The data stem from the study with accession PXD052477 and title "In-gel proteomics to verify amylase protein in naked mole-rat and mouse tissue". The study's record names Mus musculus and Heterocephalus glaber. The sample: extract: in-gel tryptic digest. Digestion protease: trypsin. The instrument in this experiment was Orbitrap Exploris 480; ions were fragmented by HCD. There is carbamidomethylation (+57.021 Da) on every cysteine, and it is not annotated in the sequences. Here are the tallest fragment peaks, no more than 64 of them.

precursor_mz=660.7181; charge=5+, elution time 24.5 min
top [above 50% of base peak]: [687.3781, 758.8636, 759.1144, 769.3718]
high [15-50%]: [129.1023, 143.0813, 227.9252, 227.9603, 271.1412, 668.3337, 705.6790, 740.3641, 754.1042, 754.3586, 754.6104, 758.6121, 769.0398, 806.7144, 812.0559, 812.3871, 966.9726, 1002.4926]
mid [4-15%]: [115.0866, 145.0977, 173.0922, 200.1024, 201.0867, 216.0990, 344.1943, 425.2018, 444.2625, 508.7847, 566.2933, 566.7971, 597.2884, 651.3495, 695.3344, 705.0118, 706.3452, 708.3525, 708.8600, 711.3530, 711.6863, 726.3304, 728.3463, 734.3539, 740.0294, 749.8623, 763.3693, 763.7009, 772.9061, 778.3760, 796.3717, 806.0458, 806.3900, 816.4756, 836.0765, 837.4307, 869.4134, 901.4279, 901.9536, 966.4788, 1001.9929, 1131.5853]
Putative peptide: AAQPPTETAESSQAEEEKDAVDEAKPKESAR
Chance of being right: 60%
Fragment ions:
- 115.09: a2
- 143.08: b2
- 271.14: b3
- 344.19: y6++
- 566.29: b6
- 687.38: y6
- 695.33: b7
- 708.35: y13++
- 708.86: y13++ isotope
- 778.38: b8-H2O
- 796.37: b8